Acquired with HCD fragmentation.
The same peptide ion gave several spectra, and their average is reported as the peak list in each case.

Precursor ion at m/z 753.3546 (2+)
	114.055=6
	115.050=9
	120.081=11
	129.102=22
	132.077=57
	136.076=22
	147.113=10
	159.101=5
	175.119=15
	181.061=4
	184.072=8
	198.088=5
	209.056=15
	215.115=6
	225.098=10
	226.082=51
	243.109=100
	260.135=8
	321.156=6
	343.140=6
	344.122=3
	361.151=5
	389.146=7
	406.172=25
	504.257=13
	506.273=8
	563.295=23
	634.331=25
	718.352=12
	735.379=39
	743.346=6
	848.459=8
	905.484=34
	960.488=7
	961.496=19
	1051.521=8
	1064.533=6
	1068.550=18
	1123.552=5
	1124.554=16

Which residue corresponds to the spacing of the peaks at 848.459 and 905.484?
The spacing of 57.025 matches glycine (G), whose residue mass is 57.021.

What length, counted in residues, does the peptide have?
It has 13 residues.

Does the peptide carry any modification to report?
Yes, this peptide carries dioxidation on Y4.

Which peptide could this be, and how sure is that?
NQYY(diox)GITAGPAYR (secure, 99%)

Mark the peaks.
[(175.12, "y1"), (506.27, "y4"), (563.30, "y5"), (634.33, "y6"), (735.38, "y7"), (848.46, "y8"), (905.48, "y9"), (243.11, "b2"), (406.17, "b3"), (321.16, "y2-17"), (718.35, "y7-17"), (225.10, "b2-18"), (226.08, "b2-17"), (389.15, "b3-17"), (215.12, "a2"), (136.08, "immonium Y")]

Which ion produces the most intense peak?
What appears at m/z 243.109 is b2, namely the first 2 residues (NQ), charge 1+.